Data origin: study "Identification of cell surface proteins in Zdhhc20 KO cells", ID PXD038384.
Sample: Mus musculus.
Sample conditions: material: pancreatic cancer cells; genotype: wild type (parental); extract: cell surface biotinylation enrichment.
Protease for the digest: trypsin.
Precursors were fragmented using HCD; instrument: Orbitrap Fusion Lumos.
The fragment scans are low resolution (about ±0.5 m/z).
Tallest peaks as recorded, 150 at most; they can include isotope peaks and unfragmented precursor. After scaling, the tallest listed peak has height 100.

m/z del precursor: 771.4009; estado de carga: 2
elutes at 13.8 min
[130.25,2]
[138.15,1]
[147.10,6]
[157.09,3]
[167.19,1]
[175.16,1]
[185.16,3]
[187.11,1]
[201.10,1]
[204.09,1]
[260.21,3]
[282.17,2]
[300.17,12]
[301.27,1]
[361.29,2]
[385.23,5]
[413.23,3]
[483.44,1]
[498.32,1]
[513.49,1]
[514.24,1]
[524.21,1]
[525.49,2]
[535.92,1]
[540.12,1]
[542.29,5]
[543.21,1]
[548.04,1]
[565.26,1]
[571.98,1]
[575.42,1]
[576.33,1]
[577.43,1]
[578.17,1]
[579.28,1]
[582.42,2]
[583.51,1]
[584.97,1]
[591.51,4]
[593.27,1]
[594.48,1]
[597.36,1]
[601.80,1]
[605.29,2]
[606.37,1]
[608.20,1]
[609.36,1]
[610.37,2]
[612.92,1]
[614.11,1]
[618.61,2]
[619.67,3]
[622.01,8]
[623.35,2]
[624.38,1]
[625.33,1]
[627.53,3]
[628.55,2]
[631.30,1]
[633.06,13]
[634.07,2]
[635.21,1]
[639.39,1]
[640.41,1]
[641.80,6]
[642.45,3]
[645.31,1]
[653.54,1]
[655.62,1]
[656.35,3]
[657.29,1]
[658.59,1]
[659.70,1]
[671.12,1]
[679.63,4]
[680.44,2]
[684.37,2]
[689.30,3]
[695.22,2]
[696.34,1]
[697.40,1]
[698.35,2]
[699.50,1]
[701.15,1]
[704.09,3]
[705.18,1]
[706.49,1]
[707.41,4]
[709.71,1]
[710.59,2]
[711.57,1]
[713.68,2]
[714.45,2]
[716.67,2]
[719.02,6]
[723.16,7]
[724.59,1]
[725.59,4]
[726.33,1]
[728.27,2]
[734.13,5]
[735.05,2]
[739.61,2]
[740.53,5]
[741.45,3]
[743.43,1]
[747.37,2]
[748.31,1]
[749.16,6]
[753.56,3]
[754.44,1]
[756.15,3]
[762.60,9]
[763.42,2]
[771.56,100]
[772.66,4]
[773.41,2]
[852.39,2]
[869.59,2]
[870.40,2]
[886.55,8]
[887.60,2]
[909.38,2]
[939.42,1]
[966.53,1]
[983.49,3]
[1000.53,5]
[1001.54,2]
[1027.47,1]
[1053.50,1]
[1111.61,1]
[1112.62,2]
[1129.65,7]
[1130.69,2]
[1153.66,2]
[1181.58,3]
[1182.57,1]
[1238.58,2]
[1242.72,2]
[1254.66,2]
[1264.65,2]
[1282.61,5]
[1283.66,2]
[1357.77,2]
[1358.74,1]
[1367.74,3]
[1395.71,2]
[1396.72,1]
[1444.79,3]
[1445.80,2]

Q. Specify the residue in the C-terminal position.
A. Lysine, written K.

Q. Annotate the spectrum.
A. {"147.10": "y1+ +K", "260.21": "y2+ +I", "361.29": "y3+ +T", "576.33": "y5+ +SQ", "886.55": "y8+ +PRG", "1000.53": "y9+ +N", "1129.65": "y10+ +E", "1242.72": "y11+ +I", "622.01": "y11++", "1357.77": "y12+ +D", "1444.79": "y13+ +S", "723.16": "y13++", "185.16": "b2+ +PS", "300.17": "b3+ +D", "413.23": "b4+ +I", "542.29": "b5+ +E", "656.35": "b6+ +N", "909.38": "b8+ +PR", "966.53": "b9+ +G", "1053.50": "b10+ +S", "1181.58": "b11+ +Q", "1282.61": "b12+ +T", "641.80": "b12++", "1395.71": "b13+ +I", "1111.61": "y10-H2O+", "1112.62": "y10-NH3+", "167.19": "b2-H2O+", "282.17": "b3-H2O+", "524.21": "b5-H2O+", "1264.65": "b12-H2O+", "157.09": "a2+", "385.23": "a4+", "762.60": "prec-H2O++", "543.21": "b5+ 13C", "657.29": "b6+ 13C", "887.60": "y8+ 13C", "1001.54": "y9+ 13C", "1130.69": "y10+ 13C", "1182.57": "b11+ 13C", "1283.66": "b12+ 13C", "1358.74": "y12+ 13C", "1396.72": "b13+ 13C", "1445.80": "y13+ 13C"}

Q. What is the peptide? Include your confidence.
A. PSDIENPRGSQTIK
Conf.: 99%

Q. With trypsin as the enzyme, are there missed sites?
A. The enzyme failed to cut after R8, giving a count of 1.

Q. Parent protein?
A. Integrin beta-1 (Itgb1, P09055), residues 77 to 90.

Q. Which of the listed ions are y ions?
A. y1, y2, y3, y5, y8, y9, y10, y11, y12 and y13.

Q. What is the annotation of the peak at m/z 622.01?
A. m/z 622.01 = y11++; the last 11 residues (IENPRGSQTIK), charge 2+.